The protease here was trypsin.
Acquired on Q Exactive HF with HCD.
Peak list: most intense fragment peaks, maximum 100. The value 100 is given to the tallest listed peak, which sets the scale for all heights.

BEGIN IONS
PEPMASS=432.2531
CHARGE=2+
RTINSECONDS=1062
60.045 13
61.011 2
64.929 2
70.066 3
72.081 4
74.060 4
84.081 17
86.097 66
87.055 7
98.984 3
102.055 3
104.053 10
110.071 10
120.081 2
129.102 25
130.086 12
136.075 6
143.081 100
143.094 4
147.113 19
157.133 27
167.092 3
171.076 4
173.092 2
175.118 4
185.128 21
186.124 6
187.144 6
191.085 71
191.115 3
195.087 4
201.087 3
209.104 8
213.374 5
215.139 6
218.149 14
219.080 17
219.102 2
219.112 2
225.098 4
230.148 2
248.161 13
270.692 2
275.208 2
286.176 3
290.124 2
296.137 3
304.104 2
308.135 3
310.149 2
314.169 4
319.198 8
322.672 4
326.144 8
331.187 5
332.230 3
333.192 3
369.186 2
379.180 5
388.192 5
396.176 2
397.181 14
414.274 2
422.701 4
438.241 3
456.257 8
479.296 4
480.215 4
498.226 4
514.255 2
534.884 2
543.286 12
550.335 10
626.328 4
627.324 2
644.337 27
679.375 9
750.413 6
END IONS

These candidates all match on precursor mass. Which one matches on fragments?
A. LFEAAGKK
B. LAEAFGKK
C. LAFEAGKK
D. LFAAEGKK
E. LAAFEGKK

(B)
Per candidate, the matched b and y ions number 4 for A, 9 for B, 6 for C, 4 for D and 6 for E.

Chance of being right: 99%
Annotated peaks: {"147.11": "y1", "275.21": "y2", "332.23": "y3", "479.30": "y4", "550.34": "y5", "679.38": "y6", "750.41": "y7", "185.13": "b2", "314.17": "b3", "129.10": "y1-H2O", "130.09": "y1-NH3", "331.19": "y6-H2O²⁺", "157.13": "a2", "286.18": "a3", "333.19": "int(FGK)", "84.08": "imm K-NH3", "86.10": "imm L/I", "102.06": "imm E", "120.08": "imm F"}